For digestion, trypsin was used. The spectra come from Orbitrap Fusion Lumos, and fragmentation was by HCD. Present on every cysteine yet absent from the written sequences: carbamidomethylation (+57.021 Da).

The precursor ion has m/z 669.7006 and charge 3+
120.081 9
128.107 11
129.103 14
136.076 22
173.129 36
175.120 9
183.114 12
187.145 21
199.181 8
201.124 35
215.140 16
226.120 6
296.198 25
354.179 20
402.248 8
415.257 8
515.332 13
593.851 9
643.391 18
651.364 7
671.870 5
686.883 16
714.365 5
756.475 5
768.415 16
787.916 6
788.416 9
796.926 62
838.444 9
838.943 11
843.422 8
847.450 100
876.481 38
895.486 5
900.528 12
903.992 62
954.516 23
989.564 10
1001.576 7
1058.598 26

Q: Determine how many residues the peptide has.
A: The peptide has 19 residues.

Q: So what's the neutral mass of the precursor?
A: 2006.080 Da [(m/z − 1.00728) × 3].

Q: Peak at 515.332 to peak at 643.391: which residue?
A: It works out to 128.059, which fits glutamine (Q) (residue mass 128.059).

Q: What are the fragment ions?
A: 136.076: imm Y | 173.129: a2 | 175.120: y1 | 183.114: b2-H2O | 187.145: int(TI-CO) | 201.124: b2 | 215.140: int(TI) | 296.198: b3-H2O | 402.248: y3 | 415.257: b4 | 515.332: y4 | 593.851: y11++ | 643.391: y5 | 651.364: y12++ | 686.883: y13++ | 756.475: y6 | 768.415: y14++ | 787.916: y15-H2O++ | 788.416: y15-NH3++ | 796.926: y15++ | 838.444: y16-H2O++ | 838.943: y16-NH3++ | 847.450: y16++ | 895.486: y17-NH3++ | 900.528: y8 | 903.992: y17++ | 954.516: y18++ | 1001.576: y9 | 1058.598: y10

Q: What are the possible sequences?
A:
- VTITGYADKGTGSLQLNLR: 0.99

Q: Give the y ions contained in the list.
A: y1, y3, y4, y5, y6, y8, y9, y10, y11, y12, y13, y14, y15, y16, y17 and y18.

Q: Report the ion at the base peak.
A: For m/z 847.450, the assignment is y16++: the last 16 residues (TGYADKGTGSLQLNLR), charge 2+.

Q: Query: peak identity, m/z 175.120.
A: m/z 175.120 is y1: the last residue (R), charge 1+.